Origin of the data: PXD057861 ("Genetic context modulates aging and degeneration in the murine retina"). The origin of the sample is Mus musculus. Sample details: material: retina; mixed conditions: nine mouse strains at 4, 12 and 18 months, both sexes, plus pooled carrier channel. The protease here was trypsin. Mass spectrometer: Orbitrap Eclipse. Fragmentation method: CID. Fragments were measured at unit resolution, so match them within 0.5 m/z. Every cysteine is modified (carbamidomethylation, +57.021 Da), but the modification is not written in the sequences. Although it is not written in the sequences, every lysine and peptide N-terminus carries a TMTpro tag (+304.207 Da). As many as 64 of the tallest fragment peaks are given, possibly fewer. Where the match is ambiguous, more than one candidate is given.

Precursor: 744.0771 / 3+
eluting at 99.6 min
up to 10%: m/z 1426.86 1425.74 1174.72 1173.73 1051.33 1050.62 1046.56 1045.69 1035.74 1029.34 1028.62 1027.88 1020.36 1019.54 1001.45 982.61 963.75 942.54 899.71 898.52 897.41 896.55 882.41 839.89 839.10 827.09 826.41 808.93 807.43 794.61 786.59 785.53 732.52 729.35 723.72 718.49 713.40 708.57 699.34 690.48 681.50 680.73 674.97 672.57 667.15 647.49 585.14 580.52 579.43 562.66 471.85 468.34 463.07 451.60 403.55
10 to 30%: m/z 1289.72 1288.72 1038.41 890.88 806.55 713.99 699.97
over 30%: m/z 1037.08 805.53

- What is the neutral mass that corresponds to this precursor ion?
  2229.209 Da, calculated as (m/z − 1.00728) × 3.

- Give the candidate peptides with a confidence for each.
  YFGLLFQDHPEQK
Conf.: very high

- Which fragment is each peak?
  * 468.34 = b1
* 471.85 = y5++
* 579.43 = y2
* 580.52 = y2 isotope
* 690.48 = y3-H2O
* 708.57 = y3
* 713.40 = b9++
* 785.53 = b4
* 786.59 = b4 isotope
* 805.53 = y4
* 806.55 = y4 isotope
* 890.88 = b12++
* 898.52 = b5
* 942.54 = y5
* 1045.69 = b6
* 1046.56 = b6 isotope
* 1173.73 = b7
* 1174.72 = b7 isotope
* 1288.72 = b8
* 1289.72 = b8 isotope
* 1425.74 = b9
* 1426.86 = b9 isotope

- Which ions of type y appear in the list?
  y2, y3, y4 and y5.